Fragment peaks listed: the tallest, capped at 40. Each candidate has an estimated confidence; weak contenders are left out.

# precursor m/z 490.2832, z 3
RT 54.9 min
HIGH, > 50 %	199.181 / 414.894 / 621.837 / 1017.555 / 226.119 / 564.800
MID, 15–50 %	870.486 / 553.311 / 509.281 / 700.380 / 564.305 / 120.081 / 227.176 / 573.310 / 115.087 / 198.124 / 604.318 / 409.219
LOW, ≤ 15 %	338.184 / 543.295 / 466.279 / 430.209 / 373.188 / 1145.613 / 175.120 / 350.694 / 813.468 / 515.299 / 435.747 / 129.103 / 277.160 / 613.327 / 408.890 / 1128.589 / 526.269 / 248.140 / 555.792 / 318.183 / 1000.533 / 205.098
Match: LIPQFGLFSKYR (99%)
PTMs: none | Molecular formula: C72H109N17O16 | Calculated monoisotopic mass: 1467.8238 Da | Precursor mass error: +2.7 ppm | Matched intensity: 91% | Backbone bonds with an ion: 10 of 11 | From protein: Serine protease inhibitor Kazal-type 2 (SPINK2, P20155) | Species: Homo sapiens | Neutral mass: 1467.828 Da
Peak annotations: 120.08: imm. F | 175.12: y1 | 198.12: internal PQ-28 | 199.18: a2 | 205.10: internal FG | 226.12: internal PQ | 227.18: b2 | 277.16: y4^2+ | 318.18: internal FGL | 338.18: y2 | 350.69: y5^2+ | 373.19: internal PQF | 414.89: y10^3+ | 430.21: internal PQFG | 435.75: y7^2+ | 466.28: y3 | 509.28: y8^2+ | 526.27: internal FSKY | 543.30: internal PQFGL | 553.31: y4 | 564.31: y9-18^2+ | 564.80: y9-17^2+ | 573.31: y9^2+ | 613.33: y10-17^2+ | 621.84: y10^2+ | 700.38: y5 | 813.47: y6 | 870.49: y7 | 1000.53: y8-17 | 1017.56: y8 | 1128.59: y9-17 | 1145.61: y9

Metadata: Source organism: Homo sapiens. Fragmentation mode: HCD.